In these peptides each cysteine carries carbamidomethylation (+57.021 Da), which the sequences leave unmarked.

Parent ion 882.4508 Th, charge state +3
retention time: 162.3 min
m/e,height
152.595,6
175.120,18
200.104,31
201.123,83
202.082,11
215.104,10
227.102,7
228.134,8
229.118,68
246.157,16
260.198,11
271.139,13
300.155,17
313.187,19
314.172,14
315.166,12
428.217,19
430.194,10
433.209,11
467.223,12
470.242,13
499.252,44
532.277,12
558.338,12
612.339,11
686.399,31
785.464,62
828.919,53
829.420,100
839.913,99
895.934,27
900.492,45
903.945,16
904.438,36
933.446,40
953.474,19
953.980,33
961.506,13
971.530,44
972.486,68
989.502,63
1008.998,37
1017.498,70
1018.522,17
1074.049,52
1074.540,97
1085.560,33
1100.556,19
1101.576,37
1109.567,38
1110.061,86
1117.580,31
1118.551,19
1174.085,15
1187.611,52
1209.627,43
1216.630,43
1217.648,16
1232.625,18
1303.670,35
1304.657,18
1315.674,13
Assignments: no ion series assigned
Best hit: unassigned

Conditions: Derived from Pseudomonas aeruginosa PAO1. Cell pellets lysed in HEPES/SDS, benzonase, DTT/iodoacetamide, magnetic bead (SP3-like) clean-up, trypsin digestion; C18 nanoLC 240-min gradient on Q Exactive, DDA top10 and DIA 24 m/z windows. Sample details: material: cells; medium: M9 minimal medium; time: 16 h (mid-log phase). Proteins were subjected to digestion with trypsin. The mass spectrometer used for acquisition was Q Exactive.